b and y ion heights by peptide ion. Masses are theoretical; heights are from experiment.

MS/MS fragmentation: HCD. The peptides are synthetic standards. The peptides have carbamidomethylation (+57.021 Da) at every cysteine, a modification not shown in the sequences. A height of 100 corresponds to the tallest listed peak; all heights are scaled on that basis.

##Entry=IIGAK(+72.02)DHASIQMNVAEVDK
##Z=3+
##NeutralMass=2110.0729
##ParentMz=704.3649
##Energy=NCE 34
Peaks
147.113  23 y1
181.108  2 y3 2+
227.175  30 b2
262.140  44 y2
284.197  8 b3
355.234  1 b4
361.208  34 y3
483.256  3 b9 2+
490.251  26 y4
561.288  45 y5
603.828  3 b11 2+
660.356  15 y6
721.359  12 y13 2+
726.369  3 b13 2+
774.399  25 y7
778.872  5 y14 2+
807.436  1 b7
878.473  4 b8
878.930  9 y15 2+
905.440  27 y8
914.449  4 y16 2+
942.960  100 y17 2+
965.505  12 b9
999.502  20 y18 2+
1033.498  21 y9
1078.589  5 b10
1146.582  9 y10
1206.648  5 b11
1233.614  34 y11
1304.651  23 y12
1441.710  8 y13
1556.737  6 y14

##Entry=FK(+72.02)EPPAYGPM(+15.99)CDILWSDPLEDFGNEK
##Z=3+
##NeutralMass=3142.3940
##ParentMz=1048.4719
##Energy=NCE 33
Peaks
147.113  17 y1
276.155  4 y2
348.192  32 b2
447.220  19 y4
477.234  23 b3
481.735  5 b8 2+
524.751  7 y9 2+
530.261  5 b9 2+
574.287  6 b4
594.288  36 y5
709.315  26 y6
742.377  20 b6
838.358  20 y7
905.440  55 b7
951.442  11 y8
962.462  29 b8
1048.495  100 y9
1091.477  9 y18 2+
1163.521  30 y10
1250.554  53 y11
1436.633  30 y12
1549.717  11 y13
1662.801  8 y14

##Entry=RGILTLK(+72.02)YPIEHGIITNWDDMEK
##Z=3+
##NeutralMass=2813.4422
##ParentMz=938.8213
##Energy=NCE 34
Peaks
147.113  49 y1
276.155  41 y2
407.196  37 y3
427.777  25 b7 2+
440.298  8 b4
509.308  8 b8 2+
522.223  42 y4
541.346  7 b5
557.835  11 b9 2+
637.250  20 y5
654.430  19 b6
729.838  35 y12 2+
823.329  17 y6
854.546  65 b7
889.022  62 b15 2+
899.427  11 y15 2+
937.372  9 y7
980.959  6 y16 2+
996.568  43 b17 2+
1017.609  100 b8
1038.420  28 y8
1147.121  23 b19 2+
1204.634  59 b20 2+
1227.746  30 b10
1270.154  10 b21 2+
1356.789  99 b11
1458.668  18 y12
1587.711  6 y13
1797.848  7 y15